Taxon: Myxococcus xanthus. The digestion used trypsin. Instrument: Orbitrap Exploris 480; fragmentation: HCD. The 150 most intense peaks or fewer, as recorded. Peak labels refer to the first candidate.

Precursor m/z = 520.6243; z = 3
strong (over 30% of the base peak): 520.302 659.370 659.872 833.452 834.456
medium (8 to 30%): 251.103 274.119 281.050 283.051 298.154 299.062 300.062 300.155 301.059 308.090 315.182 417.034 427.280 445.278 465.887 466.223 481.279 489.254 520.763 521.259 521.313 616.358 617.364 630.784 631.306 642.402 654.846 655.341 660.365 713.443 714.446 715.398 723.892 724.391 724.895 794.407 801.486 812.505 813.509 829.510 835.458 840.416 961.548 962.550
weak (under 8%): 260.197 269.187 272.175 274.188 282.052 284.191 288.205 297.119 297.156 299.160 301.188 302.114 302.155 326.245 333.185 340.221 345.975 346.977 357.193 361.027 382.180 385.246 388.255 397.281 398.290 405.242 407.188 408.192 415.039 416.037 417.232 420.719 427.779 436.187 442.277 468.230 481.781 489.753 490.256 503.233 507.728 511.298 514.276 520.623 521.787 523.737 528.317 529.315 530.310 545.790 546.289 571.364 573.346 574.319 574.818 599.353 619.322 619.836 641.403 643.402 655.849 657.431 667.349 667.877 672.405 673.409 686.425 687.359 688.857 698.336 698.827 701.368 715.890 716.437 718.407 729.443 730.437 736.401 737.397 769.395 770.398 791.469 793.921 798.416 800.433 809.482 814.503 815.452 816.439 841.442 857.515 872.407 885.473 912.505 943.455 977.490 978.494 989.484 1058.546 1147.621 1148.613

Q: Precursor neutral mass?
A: Result 1558.851 Da; calc: (m/z − 1.00728) × 3.

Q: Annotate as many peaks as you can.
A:
y2 260.197
y4 388.255
y5 445.278
y7 736.401
y8 833.452
y8(2+) 417.232
y9 961.548
y9(2+) 481.279
y10 1147.621
y10(2+) 574.319
y12(2+) 659.370
y13(2+) 723.892
b3 300.155
prec(3+) 520.623
GLW internal 357.193
y9(2+) isotope 481.781
y10(2+) isotope 574.818
y12(2+) isotope 659.872
y13(2+) isotope 724.391
y13(2+) 2nd isotope 724.895
y8 isotope 834.456
y8 2nd isotope 835.458
y9 isotope 962.550

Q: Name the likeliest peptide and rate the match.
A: LEGLWKPYQGGALK
Estimated confidence: 0.99

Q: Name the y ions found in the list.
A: y2, y4, y5, y7, y8, y9, y10, y12 and y13.

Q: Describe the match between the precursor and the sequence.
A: m/z (calc) = 520.6242; error = +0.2 ppm.

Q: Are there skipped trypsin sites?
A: Count: 0.

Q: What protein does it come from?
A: oxoglutarate dehydrogenase (succinyl-transferring) (sucA, Q1CZK3), residues 548 to 561.